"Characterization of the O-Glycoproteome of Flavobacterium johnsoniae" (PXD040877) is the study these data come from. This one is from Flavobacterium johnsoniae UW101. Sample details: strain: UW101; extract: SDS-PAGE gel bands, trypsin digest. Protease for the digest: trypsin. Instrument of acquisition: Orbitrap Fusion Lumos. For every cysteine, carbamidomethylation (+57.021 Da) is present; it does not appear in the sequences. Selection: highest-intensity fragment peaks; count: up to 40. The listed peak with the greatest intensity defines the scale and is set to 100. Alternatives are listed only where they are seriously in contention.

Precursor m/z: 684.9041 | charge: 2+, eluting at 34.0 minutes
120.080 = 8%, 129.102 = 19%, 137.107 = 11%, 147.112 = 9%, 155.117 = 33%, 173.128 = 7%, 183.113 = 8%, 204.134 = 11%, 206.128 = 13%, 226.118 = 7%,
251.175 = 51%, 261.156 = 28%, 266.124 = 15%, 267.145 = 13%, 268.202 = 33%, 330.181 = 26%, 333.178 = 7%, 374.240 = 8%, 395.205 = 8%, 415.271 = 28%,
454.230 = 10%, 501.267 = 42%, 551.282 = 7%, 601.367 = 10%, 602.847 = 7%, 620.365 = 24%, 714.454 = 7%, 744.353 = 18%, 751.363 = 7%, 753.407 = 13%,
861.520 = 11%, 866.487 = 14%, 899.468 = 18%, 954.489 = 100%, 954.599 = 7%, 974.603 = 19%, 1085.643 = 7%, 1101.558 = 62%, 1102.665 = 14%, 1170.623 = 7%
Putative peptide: IH[+15.9949]QLFINLINK, probability 0.55
Explained peaks:
120.080 = 8% imm(F), 129.102 = 19% y_1-H2O, 137.107 = 11% ?, 147.112 = 9% y_1, 155.117 = 33% ?, 173.128 = 7% ?, 183.113 = 8% ?, 204.134 = 11% ?, 206.128 = 13% ?, 226.118 = 7% ?,
251.175 = 51% ?, 261.156 = 28% y_2, 266.124 = 15% ?, 267.145 = 13% b_2, 268.202 = 33% ?, 330.181 = 26% ?, 333.178 = 7% ?, 374.240 = 8% y_3, 395.205 = 8% b_3, 415.271 = 28% ?,
454.230 = 10% ?, 501.267 = 42% ?, 551.282 = 7% ?, 601.367 = 10% y_5, 602.847 = 7% b_10-H2O^2, 620.365 = 24% ?, 714.454 = 7% y_6, 744.353 = 18% ?, 751.363 = 7% ?, 753.407 = 13% ?,
861.520 = 11% y_7, 866.487 = 14% ?, 899.468 = 18% ?, 954.489 = 100% ?, 954.599 = 7% ?, 974.603 = 19% y_8, 1085.643 = 7% y_9-NH3, 1101.558 = 62% ?, 1102.665 = 14% y_9, 1170.623 = 7% ?